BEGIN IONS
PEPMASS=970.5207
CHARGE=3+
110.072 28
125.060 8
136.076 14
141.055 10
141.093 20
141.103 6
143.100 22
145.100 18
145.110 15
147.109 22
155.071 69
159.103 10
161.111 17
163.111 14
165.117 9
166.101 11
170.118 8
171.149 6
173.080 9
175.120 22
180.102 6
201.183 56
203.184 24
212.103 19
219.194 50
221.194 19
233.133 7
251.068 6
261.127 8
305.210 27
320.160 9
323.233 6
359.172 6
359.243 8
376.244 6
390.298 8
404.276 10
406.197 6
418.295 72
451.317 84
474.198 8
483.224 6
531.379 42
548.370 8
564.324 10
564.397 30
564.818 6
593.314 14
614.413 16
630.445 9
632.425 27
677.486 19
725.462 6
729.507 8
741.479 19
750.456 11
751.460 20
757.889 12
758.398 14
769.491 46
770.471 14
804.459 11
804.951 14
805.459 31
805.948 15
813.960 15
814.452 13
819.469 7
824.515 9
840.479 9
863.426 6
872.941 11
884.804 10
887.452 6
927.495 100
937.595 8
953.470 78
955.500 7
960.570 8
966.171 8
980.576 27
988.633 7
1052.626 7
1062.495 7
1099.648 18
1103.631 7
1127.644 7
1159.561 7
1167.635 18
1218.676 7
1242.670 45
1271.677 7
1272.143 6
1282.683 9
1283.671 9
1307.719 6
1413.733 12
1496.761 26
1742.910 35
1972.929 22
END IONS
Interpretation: [iTRAQ8plex]-IITHPNFN[Deamidated]GNTLDN[Deamidated]DIM[Oxidation]LIK[iTRAQ8plex] (strong, 95%)
PTMs: an iTRAQ 8-plex tag on the N-terminus, deamidation on N8, deamidation on N14, oxidation on M17 and an iTRAQ 8-plex tag on K20; Share of listed intensity explained: 42%; Taxon: Sus scrofa
Identified fragments:
110.072  imm. H
305.210  whole tag
359.172  internal PNF
376.244  b4-H2O^2
390.298  a1
418.295  b1
451.317  y1
474.198  internal PNFN[Deamidated]
531.379  b2
564.324  b7^2
564.397  y2
614.413  b3-H2O
632.425  b3
677.486  y3
751.460  b4-H2O
757.889  b11^2
758.398  b11^2 iso1
769.491  b4
814.452  b12^2
824.515  y4
863.426  b13-NH3^2
937.595  y5
980.576  b6
988.633  y6-CH4SO
1052.626  y6
1099.648  a7
1127.644  b7
1167.635  y7
1218.676  y8-CH4SO
1242.670  b8
1282.683  y8
1413.733  b10
1496.761  b11-H2O
1742.910  b13
1972.929  b15

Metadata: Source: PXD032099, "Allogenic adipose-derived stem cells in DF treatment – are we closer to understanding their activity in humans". The sample comes from Homo sapiens. Digestion protease: trypsin. Data acquired on Q Exactive. These are deconvoluted peaks, so an ion of higher charge, the precursor included, can appear at its 1+ m/z.